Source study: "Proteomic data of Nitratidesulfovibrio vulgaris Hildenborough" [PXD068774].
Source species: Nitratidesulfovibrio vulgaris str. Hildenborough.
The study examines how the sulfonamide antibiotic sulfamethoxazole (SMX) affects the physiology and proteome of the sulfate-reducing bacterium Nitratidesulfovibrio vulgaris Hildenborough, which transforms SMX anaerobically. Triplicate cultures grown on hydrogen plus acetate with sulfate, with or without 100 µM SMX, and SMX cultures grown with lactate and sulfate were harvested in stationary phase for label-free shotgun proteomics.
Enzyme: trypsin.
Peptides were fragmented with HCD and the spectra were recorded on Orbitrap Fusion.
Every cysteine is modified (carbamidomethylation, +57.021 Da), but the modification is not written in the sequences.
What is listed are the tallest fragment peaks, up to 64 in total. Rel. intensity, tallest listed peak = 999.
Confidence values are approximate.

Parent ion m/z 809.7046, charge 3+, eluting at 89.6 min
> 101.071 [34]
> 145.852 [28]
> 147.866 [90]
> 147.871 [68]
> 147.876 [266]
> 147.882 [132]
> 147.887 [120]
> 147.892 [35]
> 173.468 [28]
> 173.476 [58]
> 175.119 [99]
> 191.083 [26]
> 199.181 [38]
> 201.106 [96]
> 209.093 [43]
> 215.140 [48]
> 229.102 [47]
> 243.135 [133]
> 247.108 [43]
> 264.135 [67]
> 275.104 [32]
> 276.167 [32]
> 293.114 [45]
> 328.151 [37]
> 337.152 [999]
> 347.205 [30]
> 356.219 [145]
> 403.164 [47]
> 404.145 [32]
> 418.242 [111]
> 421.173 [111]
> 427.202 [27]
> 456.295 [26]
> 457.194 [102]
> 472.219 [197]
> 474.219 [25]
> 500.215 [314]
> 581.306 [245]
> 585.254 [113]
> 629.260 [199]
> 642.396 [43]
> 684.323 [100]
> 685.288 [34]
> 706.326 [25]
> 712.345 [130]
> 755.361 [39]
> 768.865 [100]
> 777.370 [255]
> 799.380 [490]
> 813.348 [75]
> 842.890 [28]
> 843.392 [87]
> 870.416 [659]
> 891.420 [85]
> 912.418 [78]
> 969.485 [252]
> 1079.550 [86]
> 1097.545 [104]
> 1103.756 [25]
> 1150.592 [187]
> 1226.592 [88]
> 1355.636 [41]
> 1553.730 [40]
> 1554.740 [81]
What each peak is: y1 +R = 175.119, y2 +T = 276.167, y3 +A = 347.205, y4 +A = 418.242, y5 +Y = 581.306, y6 +M = 712.345, y7 +S = 799.380, y8 +A = 870.416, y9 +V = 969.485, y10 +Q = 1097.545, y11 +E = 1226.592, y12 +E = 1355.636, y14 +PT = 1553.730, y14^2 = 777.370, y15^2 +M = 842.890, y16^2 +P = 891.420, y8-NH3^2 = 427.202, b2-NH3 = 209.093, b3-NH3 = 337.152, b4-NH3 = 500.215, b5-NH3 = 629.260, a1 = 101.071, PM-CO internal = 201.106, PM internal = 229.102, YE-H2O internal = 275.104, YE internal = 293.114, PTE internal = 328.151, QYE-H2O internal = 403.164, QYE internal = 421.173, PTEE internal = 457.194, PTEEQ internal = 585.254, PTEEQV internal = 684.323, PMPTEE internal = 685.288
Top hit: QPQYEPMPTEEQVASMYAATR (99%)
Modifications: none | Formula: C104H159N27O36S2 | Calculated monoisotopic mass: 2426.0882 Da | Precursor error: +1.5 ppm | Explained intensity: 68% | Cleavages seen: 15 of 20 | Neutral mass: 2426.092 Da | Order not shown by the fragments: Q1-E5, P8-T9